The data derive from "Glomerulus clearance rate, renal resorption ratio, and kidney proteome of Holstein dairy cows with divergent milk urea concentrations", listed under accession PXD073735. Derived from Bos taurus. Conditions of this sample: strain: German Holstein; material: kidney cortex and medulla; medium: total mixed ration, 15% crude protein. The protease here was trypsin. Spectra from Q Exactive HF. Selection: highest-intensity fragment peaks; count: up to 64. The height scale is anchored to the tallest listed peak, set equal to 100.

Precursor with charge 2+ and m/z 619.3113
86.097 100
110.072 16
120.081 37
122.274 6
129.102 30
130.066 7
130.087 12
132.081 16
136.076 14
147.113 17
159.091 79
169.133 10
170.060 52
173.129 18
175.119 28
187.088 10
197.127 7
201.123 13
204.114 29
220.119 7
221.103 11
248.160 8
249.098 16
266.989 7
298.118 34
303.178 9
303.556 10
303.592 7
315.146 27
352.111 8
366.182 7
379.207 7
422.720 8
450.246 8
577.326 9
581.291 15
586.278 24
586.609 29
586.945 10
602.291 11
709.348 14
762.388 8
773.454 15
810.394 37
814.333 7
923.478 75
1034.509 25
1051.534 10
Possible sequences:
1) WQLTQMFQR, confident, 99%
Formula: C56H84N16O14S; Mass error: +0.6 ppm; Intensity explained: 52%; From protein: Mitochondrial chaperone BCS1 (BCS1L, Q5E9H5); Location: 359-367; Observed mass: 1236.608 Da; Order not shown by the fragments: none
Ion assignments:
86.097 100 imm L/I
110.072 16 none
120.081 37 imm F
122.274 6 none
129.102 30 none
130.066 7 none
130.087 12 none
132.081 16 none
136.076 14 none
147.113 17 none
159.091 79 imm W
169.133 10 none
170.060 52 none
173.129 18 none
175.119 28 y1
187.088 10 none
197.127 7 none
201.123 13 none
204.114 29 none
220.119 7 none
221.103 11 none
248.160 8 none
249.098 16 none
266.989 7 none
298.118 34 b2-NH3
303.178 9 y2
303.556 10 none
303.592 7 none
315.146 27 b2
352.111 8 none
366.182 7 none
379.207 7 none
422.720 8 none
450.246 8 y3
577.326 9 none
581.291 15 y4
586.278 24 none
586.609 29 none
586.945 10 none
602.291 11 none
709.348 14 y5
762.388 8 none
773.454 15 none
810.394 37 y6
814.333 7 none
923.478 75 y7
1034.509 25 y8-NH3
1051.534 10 y8